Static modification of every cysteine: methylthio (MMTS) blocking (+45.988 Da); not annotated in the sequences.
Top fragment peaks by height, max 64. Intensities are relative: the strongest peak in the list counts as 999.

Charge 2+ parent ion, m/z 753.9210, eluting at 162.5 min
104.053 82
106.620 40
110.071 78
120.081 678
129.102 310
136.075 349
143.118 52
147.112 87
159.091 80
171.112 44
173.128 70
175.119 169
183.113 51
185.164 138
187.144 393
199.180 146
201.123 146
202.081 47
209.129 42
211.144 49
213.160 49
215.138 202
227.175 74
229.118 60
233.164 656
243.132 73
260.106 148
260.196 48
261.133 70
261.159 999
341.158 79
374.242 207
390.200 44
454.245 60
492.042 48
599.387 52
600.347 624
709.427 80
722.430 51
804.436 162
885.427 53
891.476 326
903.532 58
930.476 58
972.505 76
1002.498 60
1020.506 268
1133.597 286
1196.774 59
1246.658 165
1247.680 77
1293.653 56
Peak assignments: 147.112 y1, 260.196 y2, 600.347 y5, 804.436 y7, 891.476 y8, 1020.506 y9, 1133.597 y10, 1246.658 y11, 261.159 b2, 374.242 b3, 129.102 y1-H2O, 1002.498 y9-H2O, 233.164 a2, 199.180 int IL-CO, 215.138 int LE-CO, 227.175 int IL, 243.132 int LE, 341.158 int PGW, 454.245 int PGWL, 120.081 F immonium, 159.091 W immonium
Best hit: IFILESGFPGWLK, 0.99
Modified residues: none | Formula: C76H111N15O17 | Theoretical neutral mass: 1505.8282 Da | Explained intensity: 67% | Backbone bonds with an ion: 8 of 12 | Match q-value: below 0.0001 | Protein match: Ubiquitin carboxyl-terminal hydrolase 4 (DOA4, P32571) | Position in protein: 309-321 | Precursor neutral mass: 1505.827 Da

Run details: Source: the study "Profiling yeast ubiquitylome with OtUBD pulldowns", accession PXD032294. The sample originates from Saccharomyces cerevisiae. Experimental condition: material: whole cell lysate, affinity pulldown eluate; medium: YPD; time: mid-exponential phase. For digestion, trypsin was used. Instrument for these spectra: Q Exactive.